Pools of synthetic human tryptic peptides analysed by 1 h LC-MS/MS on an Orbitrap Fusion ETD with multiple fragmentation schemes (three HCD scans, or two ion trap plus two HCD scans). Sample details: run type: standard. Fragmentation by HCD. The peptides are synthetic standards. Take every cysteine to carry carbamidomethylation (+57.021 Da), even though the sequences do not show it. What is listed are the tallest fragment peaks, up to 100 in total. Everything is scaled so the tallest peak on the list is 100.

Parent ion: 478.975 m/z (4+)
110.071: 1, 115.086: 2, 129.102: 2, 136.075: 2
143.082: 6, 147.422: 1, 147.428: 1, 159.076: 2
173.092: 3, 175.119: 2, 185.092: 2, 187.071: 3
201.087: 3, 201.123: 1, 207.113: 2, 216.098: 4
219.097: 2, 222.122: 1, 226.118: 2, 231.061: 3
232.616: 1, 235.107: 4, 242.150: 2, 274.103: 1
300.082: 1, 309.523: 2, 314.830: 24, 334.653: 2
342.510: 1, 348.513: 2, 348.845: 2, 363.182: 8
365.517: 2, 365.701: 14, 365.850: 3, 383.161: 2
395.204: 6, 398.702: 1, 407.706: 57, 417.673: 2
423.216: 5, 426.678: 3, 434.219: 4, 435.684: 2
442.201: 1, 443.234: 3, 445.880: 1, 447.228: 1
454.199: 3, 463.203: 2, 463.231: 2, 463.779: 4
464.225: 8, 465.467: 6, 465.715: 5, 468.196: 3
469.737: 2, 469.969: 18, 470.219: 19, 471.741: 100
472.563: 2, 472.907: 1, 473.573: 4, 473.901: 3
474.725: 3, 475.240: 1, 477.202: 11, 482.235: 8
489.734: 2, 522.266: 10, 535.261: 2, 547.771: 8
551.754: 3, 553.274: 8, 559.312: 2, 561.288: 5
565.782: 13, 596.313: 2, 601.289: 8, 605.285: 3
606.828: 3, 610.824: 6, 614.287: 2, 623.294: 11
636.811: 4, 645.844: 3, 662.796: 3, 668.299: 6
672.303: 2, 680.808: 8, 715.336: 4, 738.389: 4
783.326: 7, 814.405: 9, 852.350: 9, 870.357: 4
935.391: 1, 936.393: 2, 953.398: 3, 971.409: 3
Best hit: HGSLSADDSTPDASPGSRR
Estimated probability: 99%
Modifications: none
Calculated mass: 1911.8671 Da
Explained intensity: 51%
Cleavages seen: 10 of 18
Marked peaks: [(110.07, "immonium H"), (159.08, "int. SA"), (175.12, "y1"), (185.09, "int. SP"), (187.07, "int. AD"), (201.12, "int. SL"), (231.06, "int. DD"), (232.62, "b5-H2O 2+"), (274.10, "int. SAD"), (314.83, "y9 3+"), (334.65, "b7 2+"), (348.51, "y10 3+"), (365.70, "y7 2+"), (383.16, "b8-H2O 2+"), (395.20, "b4"), (423.22, "y8 2+"), (426.68, "b9-H2O 2+"), (435.68, "b9 2+"), (463.23, "y9-NH3 2+"), (464.23, "b5-H2O"), (471.74, "y9 2+"), (477.20, "b10-H2O 2+"), (482.24, "b5"), (522.27, "y10 2+"), (535.26, "b6-H2O"), (553.27, "b6"), (565.78, "y11 2+"), (614.29, "y12-H2O 2+"), (623.29, "y12 2+"), (668.30, "b7"), (680.81, "y13 2+"), (783.33, "b8"), (852.35, "b9-H2O"), (870.36, "b9"), (953.40, "b10-H2O"), (971.41, "b10")]